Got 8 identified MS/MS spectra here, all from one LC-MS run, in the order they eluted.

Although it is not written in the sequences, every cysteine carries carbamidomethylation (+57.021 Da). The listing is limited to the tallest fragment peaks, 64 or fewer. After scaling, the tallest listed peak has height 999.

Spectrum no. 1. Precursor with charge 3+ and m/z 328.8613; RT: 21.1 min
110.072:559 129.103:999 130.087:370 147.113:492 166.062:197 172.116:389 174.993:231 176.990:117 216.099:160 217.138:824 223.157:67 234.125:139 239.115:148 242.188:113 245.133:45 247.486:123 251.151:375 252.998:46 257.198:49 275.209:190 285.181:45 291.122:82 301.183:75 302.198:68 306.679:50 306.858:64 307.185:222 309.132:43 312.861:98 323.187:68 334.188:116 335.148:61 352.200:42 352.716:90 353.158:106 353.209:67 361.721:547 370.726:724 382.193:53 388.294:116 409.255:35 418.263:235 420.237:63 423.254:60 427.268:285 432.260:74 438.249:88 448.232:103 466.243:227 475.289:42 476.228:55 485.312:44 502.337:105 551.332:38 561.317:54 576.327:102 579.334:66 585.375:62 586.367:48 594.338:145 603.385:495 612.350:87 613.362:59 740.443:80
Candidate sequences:
  MIHTNLKK | almost certain
Interpreted peaks: 110.07 = imm H, 129.10 = y1-H2O, 130.09 = y1-NH3, 147.11 = y1, 216.10 = int. TN, 217.14 = a2, 223.16 = int. IH-CO, 239.12 = int. HT, 242.19 = int. LK, 245.13 = b2, 247.49 = y6^3, 251.15 = int. IH, 257.20 = y2-H2O, 275.21 = y2, 285.18 = y7^3, 302.20 = y5^2, 323.19 = precursor-NH3^3, 334.19 = int. IHT-H2O, 335.15 = int. HTN-H2O, 352.20 = int. IHT, 353.16 = int. HTN, 361.72 = y6-H2O^2, 370.73 = y6^2, 382.19 = b3, 388.29 = y3, 418.26 = y7-H2O^2, 427.27 = y7^2, 466.24 = int. IHTN, 485.31 = y4-NH3, 502.34 = y4, 585.38 = y5-H2O, 603.39 = y5, 740.44 = y6

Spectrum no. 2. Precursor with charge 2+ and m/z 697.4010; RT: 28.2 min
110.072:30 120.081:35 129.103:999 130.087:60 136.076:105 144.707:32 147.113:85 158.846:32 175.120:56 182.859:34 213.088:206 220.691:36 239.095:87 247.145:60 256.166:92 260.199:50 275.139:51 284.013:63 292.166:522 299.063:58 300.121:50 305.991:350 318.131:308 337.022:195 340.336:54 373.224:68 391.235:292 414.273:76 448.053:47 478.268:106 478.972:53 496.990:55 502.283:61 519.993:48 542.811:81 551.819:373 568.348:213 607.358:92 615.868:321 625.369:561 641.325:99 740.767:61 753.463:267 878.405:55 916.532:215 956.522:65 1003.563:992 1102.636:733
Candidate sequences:
  YKVSYKGPGPGIK | almost certain
Interpreted peaks: 129.10 = y1-H2O, 130.09 = y1-NH3, 136.08 = imm Y, 147.11 = y1, 260.20 = y2, 275.14 = b2-NH3, 292.17 = b2, 373.22 = b3-H2O, 391.24 = b3, 414.27 = y4, 478.27 = b4, 502.28 = y10^2, 542.81 = y11-H2O^2, 551.82 = y11^2, 568.35 = y6, 607.36 = y12-NH3^2, 615.87 = y12^2, 625.37 = y7, 641.33 = b5, 753.46 = y8, 916.53 = y9, 1003.56 = y10, 1102.64 = y11

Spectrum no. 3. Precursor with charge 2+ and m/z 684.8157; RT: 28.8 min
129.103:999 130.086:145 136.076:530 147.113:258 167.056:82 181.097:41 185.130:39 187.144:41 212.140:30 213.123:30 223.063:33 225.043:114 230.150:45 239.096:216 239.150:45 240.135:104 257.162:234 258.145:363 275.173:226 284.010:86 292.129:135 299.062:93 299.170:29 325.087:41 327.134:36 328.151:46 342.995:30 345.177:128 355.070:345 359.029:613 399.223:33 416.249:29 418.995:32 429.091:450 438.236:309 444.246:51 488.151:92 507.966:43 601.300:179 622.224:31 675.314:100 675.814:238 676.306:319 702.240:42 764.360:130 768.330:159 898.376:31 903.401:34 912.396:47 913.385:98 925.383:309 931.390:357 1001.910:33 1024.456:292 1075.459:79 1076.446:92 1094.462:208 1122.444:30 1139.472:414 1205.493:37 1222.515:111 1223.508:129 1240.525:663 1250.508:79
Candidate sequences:
  KTDVCYYYQ(deam)K | almost certain
Interpreted peaks: 129.10 = y1-H2O, 130.09 = y1-NH3, 136.08 = imm Y, 147.11 = y1, 212.14 = b2-H2O, 213.12 = b2-NH3, 230.15 = b2, 258.15 = y2-H2O, 328.15 = b3-NH3, 345.18 = b3, 416.25 = a4, 444.25 = b4, 675.81 = precursor-H2O^2, 676.31 = precursor-NH3^2, 912.40 = b7-H2O, 913.39 = b7-NH3, 925.38 = y6, 1024.46 = y7, 1075.46 = b8-H2O, 1076.45 = b8-NH3, 1122.44 = y8-NH3, 1139.47 = y8, 1205.49 = b9-NH3, 1222.52 = b9, 1223.51 = y9-NH3, 1240.53 = y9

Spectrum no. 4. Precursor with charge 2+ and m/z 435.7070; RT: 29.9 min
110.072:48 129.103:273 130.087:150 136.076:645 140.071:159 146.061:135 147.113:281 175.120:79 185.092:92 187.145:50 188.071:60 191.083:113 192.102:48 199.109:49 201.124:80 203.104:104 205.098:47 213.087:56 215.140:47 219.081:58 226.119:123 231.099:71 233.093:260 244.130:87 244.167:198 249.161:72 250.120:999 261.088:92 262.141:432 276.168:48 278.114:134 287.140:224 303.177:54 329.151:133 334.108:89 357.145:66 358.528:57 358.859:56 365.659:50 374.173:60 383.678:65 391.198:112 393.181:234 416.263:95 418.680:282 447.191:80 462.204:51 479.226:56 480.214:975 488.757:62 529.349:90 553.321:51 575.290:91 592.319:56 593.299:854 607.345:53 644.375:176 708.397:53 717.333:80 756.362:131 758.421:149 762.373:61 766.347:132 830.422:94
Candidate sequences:
  NYLSMN(deam)K | almost certain
Interpreted peaks: 129.10 = y1-H2O, 130.09 = y1-NH3, 136.08 = imm Y, 147.11 = y1, 201.12 = int. LS, 219.08 = int. SM, 244.13 = y2-H2O, 250.12 = a2, 261.09 = b2-NH3, 262.14 = y2, 278.11 = b2, 334.11 = int. SMN(deam), 374.17 = b3-NH3, 391.20 = b3, 393.18 = y3, 447.19 = int. LSMN(deam), 462.20 = y4-H2O, 480.21 = y4, 575.29 = y5-H2O, 593.30 = y5, 756.36 = y6

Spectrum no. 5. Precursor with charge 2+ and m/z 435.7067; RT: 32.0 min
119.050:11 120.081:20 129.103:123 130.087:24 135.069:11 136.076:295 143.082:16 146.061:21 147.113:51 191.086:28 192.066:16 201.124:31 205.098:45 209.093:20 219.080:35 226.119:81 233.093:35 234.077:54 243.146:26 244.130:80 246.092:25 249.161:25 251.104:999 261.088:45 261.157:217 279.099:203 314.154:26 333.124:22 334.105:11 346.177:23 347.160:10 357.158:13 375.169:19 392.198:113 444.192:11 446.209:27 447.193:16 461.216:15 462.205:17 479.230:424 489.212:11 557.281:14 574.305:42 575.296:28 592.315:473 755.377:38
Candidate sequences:
  N(deam)YLSMNK | almost certain
Interpreted peaks: 129.10 = y1-H2O, 130.09 = y1-NH3, 136.08 = imm Y, 147.11 = y1, 191.09 = int. SM-CO, 201.12 = int. LS, 219.08 = int. SM, 243.15 = y2-H2O, 244.13 = y2-NH3, 246.09 = int. MN, 251.10 = a2, 261.09 = b2-H2O, 261.16 = y2, 279.10 = b2, 333.12 = int. SMN, 375.17 = y3-NH3, 392.20 = y3, 446.21 = int. LSMN, 461.22 = y4-H2O, 462.21 = y4-NH3, 479.23 = y4, 574.31 = y5-H2O, 592.32 = y5, 755.38 = y6

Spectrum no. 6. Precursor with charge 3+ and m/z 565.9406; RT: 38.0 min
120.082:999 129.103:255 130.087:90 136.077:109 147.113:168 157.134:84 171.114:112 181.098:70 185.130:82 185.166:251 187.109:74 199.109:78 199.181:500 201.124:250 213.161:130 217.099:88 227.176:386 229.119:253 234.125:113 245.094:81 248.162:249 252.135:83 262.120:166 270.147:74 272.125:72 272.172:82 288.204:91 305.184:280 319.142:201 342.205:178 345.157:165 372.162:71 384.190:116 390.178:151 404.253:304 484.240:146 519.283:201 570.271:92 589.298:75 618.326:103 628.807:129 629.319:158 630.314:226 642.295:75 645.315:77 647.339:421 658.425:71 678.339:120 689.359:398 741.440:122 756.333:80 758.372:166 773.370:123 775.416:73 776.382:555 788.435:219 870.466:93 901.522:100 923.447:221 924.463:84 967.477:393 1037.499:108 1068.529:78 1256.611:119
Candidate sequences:
  FNGAPTANFQ(deam)QDVGTK | almost certain
Interpreted peaks: 120.08 = imm F, 129.10 = y1-H2O, 130.09 = y1-NH3, 147.11 = y1, 171.11 = int. PT-CO, 181.10 = int. PT-H2O, 199.11 = int. PT, 234.13 = a2, 245.09 = b2-NH3, 248.16 = y2, 252.14 = int. APT-H2O, 262.12 = b2, 270.15 = int. APT, 272.13 = int. DVG, 305.18 = y3, 319.14 = b3, 384.19 = int. PTAN, 390.18 = b4, 404.25 = y4, 519.28 = y5, 570.27 = b6-H2O, 630.31 = y6-NH3, 642.30 = b7-NH3, 647.34 = y6, 756.33 = b8-NH3, 758.37 = y7-H2O, 776.38 = y7, 923.45 = y8, 1037.50 = y9

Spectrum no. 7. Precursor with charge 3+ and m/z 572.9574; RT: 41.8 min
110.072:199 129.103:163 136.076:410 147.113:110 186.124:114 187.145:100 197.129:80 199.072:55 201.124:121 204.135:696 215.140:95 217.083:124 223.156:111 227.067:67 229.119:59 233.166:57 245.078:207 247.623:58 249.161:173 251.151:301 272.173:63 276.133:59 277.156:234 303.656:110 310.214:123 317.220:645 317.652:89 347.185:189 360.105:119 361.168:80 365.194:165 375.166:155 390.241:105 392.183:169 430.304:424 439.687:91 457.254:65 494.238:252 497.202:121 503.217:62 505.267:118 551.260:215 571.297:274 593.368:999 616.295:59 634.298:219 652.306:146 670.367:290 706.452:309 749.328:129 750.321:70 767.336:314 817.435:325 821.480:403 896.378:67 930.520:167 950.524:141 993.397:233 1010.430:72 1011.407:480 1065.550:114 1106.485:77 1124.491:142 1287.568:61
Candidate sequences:
  HLNQ(deam)GTDEDIYLLGK | highly likely
Interpreted peaks: 110.07 = imm H, 129.10 = y1-H2O, 136.08 = imm Y, 147.11 = y1, 186.12 = y2-H2O, 199.07 = int. TD-H2O, 201.12 = int. DI-CO, 204.14 = y2, 217.08 = int. TD, 223.16 = a2, 227.07 = int. DE-H2O, 229.12 = int. DI, 245.08 = int. DE, 247.62 = b4^2, 249.16 = int. IY-CO, 251.15 = b2, 276.13 = b5^2, 277.16 = int. IY, 317.22 = y3, 317.65 = b6-H2O^2, 347.19 = b3-H2O, 360.11 = int. DED, 365.19 = b3, 375.17 = b7-H2O^2, 390.24 = int. IYL, 392.18 = int. DIY, 430.30 = y4, 439.69 = b8-H2O^2, 494.24 = b4, 497.20 = b9-H2O^2, 505.27 = int. DIYL, 551.26 = b5, 593.37 = y5, 634.30 = b6-H2O, 652.31 = b6, 706.45 = y6, 749.33 = b7-H2O, 767.34 = b7, 821.48 = y7, 896.38 = b8, 950.52 = y8, 993.40 = b9-H2O, 1011.41 = b9, 1065.55 = y9, 1106.49 = b10-H2O, 1124.49 = b10

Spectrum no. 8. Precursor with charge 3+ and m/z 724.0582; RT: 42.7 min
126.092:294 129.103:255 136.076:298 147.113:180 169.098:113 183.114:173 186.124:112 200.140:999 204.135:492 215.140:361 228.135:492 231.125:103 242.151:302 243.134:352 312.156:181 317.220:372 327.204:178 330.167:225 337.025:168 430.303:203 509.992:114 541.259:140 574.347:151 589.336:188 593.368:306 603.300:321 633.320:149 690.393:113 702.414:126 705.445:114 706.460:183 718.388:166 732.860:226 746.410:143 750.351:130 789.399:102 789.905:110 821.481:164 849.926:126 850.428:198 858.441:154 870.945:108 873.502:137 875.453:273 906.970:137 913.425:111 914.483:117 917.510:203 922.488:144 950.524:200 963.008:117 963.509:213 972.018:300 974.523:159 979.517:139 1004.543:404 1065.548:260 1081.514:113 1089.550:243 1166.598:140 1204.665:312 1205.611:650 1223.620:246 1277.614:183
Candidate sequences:
  NLVKHLNQGTDEDIYLLGK | almost certain
Interpreted peaks: 129.10 = y1-H2O, 136.08 = imm Y, 147.11 = y1, 186.12 = y2-H2O, 200.14 = a2, 204.14 = y2, 228.14 = b2, 317.22 = y3, 327.20 = b3, 430.30 = y4, 574.35 = b5-H2O, 593.37 = y5, 705.45 = b6, 706.46 = y6, 718.39 = precursor-NH3^3, 732.86 = b13^2, 789.40 = b14^2, 789.91 = y14^2, 821.48 = y7, 849.93 = y15-NH3^2, 850.43 = y15-NH3^2 M+1, 858.44 = y15^2, 922.49 = y16^2, 950.52 = y8, 963.01 = y17-H2O^2, 963.51 = y17-NH3^2, 972.02 = y17^2, 1065.55 = y9, 1166.60 = y10, 1205.61 = y11-H2O, 1223.62 = y11

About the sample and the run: The specimen is from Homo sapiens. Cleavage enzyme: trypsin. Fragmentation used: HCD.